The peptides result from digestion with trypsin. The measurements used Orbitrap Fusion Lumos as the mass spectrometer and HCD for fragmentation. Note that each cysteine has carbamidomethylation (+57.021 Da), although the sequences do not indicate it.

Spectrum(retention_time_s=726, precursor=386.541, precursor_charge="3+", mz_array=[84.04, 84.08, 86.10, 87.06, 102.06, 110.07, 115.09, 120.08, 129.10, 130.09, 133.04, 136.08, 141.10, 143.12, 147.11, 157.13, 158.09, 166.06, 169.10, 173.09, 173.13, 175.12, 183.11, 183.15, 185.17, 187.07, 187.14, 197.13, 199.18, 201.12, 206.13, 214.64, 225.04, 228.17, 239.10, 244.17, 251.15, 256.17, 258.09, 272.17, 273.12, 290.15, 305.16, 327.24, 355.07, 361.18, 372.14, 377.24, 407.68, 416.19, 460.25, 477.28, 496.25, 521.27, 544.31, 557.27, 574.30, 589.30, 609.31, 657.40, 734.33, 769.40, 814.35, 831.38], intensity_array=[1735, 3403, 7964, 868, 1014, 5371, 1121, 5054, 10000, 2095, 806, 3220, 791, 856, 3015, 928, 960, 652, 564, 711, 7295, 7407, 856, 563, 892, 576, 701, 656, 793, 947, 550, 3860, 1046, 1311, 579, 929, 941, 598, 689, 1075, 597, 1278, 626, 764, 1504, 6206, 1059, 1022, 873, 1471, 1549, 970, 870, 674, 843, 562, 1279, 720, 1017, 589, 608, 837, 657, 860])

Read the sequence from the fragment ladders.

Charge 3+ and m/z 386.541 put the neutral mass of the precursor at 1156.601 Da.

y series, C-terminal end first, starting from the mass of water plus a proton (19.018):
y1 175.12: +156.10 = R
y2 290.15: +115.03 = D
y3 361.18: +71.03 = A
y4 460.25: +99.07 = V
y5 574.30: +114.05 = N
y6 734.33: +160.03 = C(+57.02)
y7 831.38: +97.05 = P
From: last y ion; to: whole peptide (MH+); difference: 326.23 = a gap that this step does not resolve

Here is the b series, read from the N-terminus and starting from a proton (1.007):
b2 228.17: +227.16 = perhaps K + V (order unknown)
b3 327.24: +99.07 = V

The steps fix (227.16 Da)VPCNVADR, where a mass stands for residues that they leave open.

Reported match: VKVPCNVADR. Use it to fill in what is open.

The gap of 227.16 is VK, calculated 227.163.
Total: 1156.602 Da calculated, 1156.601 Da from the precursor.

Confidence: high, 99%
Fragment assignments:
84.08,Imm-K-NH3
87.06,Imm-N
133.04,Imm-C(cam)
158.09,y1-NH3
175.12,y1
228.17,b2
273.12,y2-NH3
290.15,y2
327.24,b3
361.18,y3
372.14,internal PCN
407.68,y7-NH3²⁺
416.19,y7²⁺
460.25,y4
557.27,y5-NH3
574.30,y5
734.33,y6
814.35,y7-NH3
831.38,y7